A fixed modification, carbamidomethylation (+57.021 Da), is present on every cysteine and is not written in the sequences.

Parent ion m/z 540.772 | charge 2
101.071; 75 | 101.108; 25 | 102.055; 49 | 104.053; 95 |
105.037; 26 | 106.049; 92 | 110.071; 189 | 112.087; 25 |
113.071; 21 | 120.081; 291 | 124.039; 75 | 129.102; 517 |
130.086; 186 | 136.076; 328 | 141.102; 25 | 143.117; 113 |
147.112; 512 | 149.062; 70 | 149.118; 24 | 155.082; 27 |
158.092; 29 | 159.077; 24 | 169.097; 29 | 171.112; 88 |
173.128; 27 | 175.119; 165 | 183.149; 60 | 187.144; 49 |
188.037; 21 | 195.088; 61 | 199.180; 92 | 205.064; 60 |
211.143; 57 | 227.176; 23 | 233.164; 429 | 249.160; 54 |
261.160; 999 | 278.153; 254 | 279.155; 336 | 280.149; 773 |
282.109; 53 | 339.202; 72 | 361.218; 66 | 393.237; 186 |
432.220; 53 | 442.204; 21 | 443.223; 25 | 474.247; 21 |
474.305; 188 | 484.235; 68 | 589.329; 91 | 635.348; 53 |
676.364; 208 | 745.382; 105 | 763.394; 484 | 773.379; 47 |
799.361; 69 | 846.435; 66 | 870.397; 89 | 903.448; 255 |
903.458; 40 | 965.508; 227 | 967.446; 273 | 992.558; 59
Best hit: LGM[+15.9949]SSDLVSR (0.99)
Molecular formula: C43H77N13O17S | Intensity explained: 25% | Cleavages seen: 8 of 9 | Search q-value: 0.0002 | From protein: Protein mono-ADP-ribosyltransferase PARP12 (PARP12, Q9H0J9) | Organism: Homo sapiens
Annotation:
- 763.394: y7
- 967.446: y9
- 903.448: y9-CH4SO
- 676.364: y6
- 474.305: y4
- 175.119: y1
- 143.117: a2
- 745.382: y7-H2O
- 104.053: imm M
- 589.329: y5
- 171.112: b2
- 484.235: y9²⁺
- 361.218: y3
- 846.435: y8-CH4SO
- 158.092: y1-NH3
- 112.087: imm R-NH3

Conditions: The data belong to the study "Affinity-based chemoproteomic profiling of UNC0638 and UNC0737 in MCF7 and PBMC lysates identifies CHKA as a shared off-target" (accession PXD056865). The sample material stems from Homo sapiens. Experimental condition: strain: peripheral blood mononuclear cells; material: whole cell lysate; extract: affinity pull-down on immobilised UNC0965 (biotinylated UNC0638). enzyme=trypsin. Spectrometer: Q Exactive. Fragment peaks have been charge-reduced to 1+ wherever their charge could be determined.